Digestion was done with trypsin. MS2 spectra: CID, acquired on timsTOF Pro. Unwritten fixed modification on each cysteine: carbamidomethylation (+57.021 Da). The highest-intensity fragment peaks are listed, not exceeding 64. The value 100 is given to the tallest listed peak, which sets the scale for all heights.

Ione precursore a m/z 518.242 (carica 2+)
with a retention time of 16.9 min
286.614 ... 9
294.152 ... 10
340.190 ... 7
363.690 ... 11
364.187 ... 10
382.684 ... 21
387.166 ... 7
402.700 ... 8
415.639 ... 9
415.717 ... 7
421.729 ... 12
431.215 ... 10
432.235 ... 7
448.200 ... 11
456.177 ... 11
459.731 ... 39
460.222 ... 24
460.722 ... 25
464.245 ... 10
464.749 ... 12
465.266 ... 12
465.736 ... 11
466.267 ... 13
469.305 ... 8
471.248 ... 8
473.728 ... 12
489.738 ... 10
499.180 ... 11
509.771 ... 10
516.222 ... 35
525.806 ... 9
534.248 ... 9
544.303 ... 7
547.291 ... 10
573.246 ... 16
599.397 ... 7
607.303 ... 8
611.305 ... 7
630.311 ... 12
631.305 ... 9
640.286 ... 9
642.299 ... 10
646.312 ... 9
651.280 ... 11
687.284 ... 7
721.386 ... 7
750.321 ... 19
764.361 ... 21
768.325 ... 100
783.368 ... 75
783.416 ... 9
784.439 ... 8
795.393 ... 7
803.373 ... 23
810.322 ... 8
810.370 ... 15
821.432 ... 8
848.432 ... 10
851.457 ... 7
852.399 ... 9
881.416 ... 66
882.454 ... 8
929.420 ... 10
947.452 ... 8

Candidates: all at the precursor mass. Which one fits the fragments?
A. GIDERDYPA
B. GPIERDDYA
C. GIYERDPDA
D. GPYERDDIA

The answer is B. How many b and y ions match? 1 for A, 4 for B, 1 for C and 2 for D.

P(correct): 95%
Peak identities:
768.325	y6+
881.416	y7+
489.738	y8++
783.368	b7+
340.190	PIE internal